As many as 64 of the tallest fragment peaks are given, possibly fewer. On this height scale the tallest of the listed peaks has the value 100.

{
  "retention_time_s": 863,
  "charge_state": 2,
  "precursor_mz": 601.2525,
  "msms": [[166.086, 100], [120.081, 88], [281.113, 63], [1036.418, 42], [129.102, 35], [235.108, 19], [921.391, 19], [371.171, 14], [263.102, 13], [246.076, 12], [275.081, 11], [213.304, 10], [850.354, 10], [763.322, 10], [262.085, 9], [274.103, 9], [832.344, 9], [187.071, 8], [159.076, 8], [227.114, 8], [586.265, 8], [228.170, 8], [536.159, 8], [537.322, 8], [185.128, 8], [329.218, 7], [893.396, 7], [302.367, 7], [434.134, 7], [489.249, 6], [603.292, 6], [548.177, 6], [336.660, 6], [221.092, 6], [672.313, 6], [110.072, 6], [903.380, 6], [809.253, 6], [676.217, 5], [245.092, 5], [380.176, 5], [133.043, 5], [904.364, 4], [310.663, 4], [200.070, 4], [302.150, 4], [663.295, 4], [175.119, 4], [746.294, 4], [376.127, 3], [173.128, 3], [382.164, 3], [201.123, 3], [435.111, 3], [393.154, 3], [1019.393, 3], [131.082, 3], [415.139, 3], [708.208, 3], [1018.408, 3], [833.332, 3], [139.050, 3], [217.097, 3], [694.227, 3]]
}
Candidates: {"KVTC(+57.02)NC(+57.02)SADF": "secure"}
Monoisotopic mass: 1200.4903 Da
Mass error: +0.1 ppm
Backbone bonds with an ion: 8 of 9
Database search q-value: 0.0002
Specificity: one end was not made by the enzyme
Identified fragments:
m/z 120.081: imm(F)
m/z 131.082: SA-CO internal
m/z 133.043: imm(C(cam))
m/z 159.076: SA internal
m/z 166.086: y1
m/z 173.128: VT-CO internal
m/z 187.071: AD internal
m/z 201.123: VT internal
m/z 228.170: b2
m/z 262.085: TC(+57.02) internal
m/z 263.102: y2-H2O
m/z 274.103: SAD internal
m/z 275.081: C(+57.02)N internal
m/z 281.113: y2
m/z 302.150: b5²⁺
m/z 329.218: b3
m/z 376.127: TC(+57.02)N internal
m/z 382.164: b6²⁺
m/z 434.134: C(+57.02)SAD internal
m/z 435.111: C(+57.02)NC(+57.02) internal
m/z 489.249: b4
m/z 536.159: TC(+57.02)NC(+57.02) internal
m/z 586.265: b5-NH3
m/z 603.292: b5
m/z 746.294: b6-NH3
m/z 763.322: b6
m/z 832.344: b7-H2O
m/z 833.332: b7-NH3
m/z 850.354: b7
m/z 893.396: a8
m/z 903.380: b8-H2O
m/z 904.364: b8-NH3
m/z 921.391: b8
m/z 1018.408: b9-H2O
m/z 1019.393: b9-NH3
m/z 1036.418: b9

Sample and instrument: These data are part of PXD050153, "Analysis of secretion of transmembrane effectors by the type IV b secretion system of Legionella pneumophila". Organism of origin: Legionella pneumophila. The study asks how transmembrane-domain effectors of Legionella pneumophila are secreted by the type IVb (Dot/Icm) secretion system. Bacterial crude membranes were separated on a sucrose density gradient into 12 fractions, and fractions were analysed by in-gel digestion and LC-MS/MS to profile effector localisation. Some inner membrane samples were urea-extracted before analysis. Digestion enzyme: trypsin. MS2 spectra: HCD, acquired on Q Exactive.